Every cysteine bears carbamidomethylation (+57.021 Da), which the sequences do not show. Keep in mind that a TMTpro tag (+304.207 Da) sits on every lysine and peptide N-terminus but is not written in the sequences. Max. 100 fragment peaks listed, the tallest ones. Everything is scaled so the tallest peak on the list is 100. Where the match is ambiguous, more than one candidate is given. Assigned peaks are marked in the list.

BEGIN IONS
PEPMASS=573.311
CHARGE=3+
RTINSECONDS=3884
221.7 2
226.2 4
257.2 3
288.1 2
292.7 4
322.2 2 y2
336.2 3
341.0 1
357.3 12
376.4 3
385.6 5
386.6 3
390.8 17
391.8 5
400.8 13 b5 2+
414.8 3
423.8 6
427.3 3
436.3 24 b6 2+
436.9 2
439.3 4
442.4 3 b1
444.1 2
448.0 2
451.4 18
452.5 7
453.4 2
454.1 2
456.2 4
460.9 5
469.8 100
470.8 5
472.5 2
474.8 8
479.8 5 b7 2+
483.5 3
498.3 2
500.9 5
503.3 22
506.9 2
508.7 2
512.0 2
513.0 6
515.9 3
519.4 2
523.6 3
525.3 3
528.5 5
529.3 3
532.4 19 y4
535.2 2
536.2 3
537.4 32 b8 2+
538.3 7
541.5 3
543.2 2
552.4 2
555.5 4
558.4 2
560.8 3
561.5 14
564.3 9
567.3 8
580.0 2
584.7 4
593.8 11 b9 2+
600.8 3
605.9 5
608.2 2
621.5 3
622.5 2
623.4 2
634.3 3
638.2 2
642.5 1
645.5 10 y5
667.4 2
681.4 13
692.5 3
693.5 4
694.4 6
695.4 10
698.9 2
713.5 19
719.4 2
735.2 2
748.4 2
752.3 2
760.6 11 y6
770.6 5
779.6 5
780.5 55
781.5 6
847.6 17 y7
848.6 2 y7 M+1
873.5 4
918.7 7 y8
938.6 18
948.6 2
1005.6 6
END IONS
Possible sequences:
1. HAASEASDLPLFR | almost certain
PTMs: only the fixed ones; Formula: C70[13C]7H121N19[15N]2O23; Theoretical neutral mass: 1716.9120 Da; Share of listed intensity explained: 22%; Bonds covered: 7 of 12; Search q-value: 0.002; Specificity: one end was not made by the enzyme; Residues the ladder does not order: A2-E5, P10-L11, F12-R13

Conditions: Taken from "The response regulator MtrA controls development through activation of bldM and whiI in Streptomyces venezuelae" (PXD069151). The material is from Streptomyces venezuelae. Conditions of this sample: strain: NRRL B-65442; material: mycelium from agar colonies; time: 5 days; mixed channels: wild type and mtrA deletion, each on MYM agar and R2YE agar; genome: NZ_CP018074.1. The digesting enzyme was trypsin. Spectra were recorded on Orbitrap Eclipse using CID fragmentation. Expect fragment mass errors of up to 0.5 m/z.